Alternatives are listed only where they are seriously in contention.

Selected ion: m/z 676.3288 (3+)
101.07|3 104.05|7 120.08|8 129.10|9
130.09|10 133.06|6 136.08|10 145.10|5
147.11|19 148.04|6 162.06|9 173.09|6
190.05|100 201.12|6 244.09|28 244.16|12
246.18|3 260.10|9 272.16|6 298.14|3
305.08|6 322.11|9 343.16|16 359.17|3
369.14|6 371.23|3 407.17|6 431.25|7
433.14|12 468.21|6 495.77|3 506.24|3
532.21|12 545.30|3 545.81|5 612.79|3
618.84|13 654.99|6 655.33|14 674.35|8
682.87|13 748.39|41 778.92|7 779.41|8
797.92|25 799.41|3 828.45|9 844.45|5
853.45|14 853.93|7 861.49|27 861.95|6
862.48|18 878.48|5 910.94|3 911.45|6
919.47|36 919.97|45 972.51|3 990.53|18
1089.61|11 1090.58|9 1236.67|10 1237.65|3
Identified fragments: 101.07 (immonium Q), 104.05 (immonium M), 120.08 (immonium F), 129.10 (y1-H2O), 130.09 (y1-NH3), 147.11 (y1), 162.06 (a1), 190.05 (b1), 244.09 (DQ internal), 246.18 (y2), 260.10 (MQ internal), 305.08 (b2), 343.16 (DQV internal), 359.17 (QVM internal), 369.14 (b3-CH4SO), 407.17 (MQF internal), 431.25 (y7++), 433.14 (b3), 468.21 (b4-CH4SO), 495.77 (y8++), 506.24 (VMQF internal), 532.21 (b4), 545.30 (y9++), 618.84 (y10++), 674.35 (y11-NH3++), 682.87 (y11++), 748.39 (y12++), 797.92 (y13++), 853.45 (y14-NH3++), 861.49 (y7), 861.95 (y14++), 910.94 (y15-NH3++), 911.45 (y15-NH3++ M+1), 919.47 (y15++), 919.97 (y15++ M+1), 990.53 (y8), 1089.61 (y9), 1236.67 (y10)
ID: [+42.0106]-M[+15.9949]DQVMQFVEPSRQFVK - 0.99
Mods: acetylation on the N-terminus and oxidation on M1
Mass error: -0.3 ppm
Share of listed intensity explained: 76%
Cleavages seen: 11 of 15
Protein: Protein transport protein Sec61 subunit gamma (SEC61G, P60059)
Protein positions: 1-16
Neutral mass: 2025.965 Da
Residues whose order the peaks leave open: P10-F14

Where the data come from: This one is from Homo sapiens. Conditions of this sample: material: colorectal tissue, microdissected cells (FFPE); clinical group: adenoma. Digestion protease: trypsin. How were the ions fragmented? By HCD.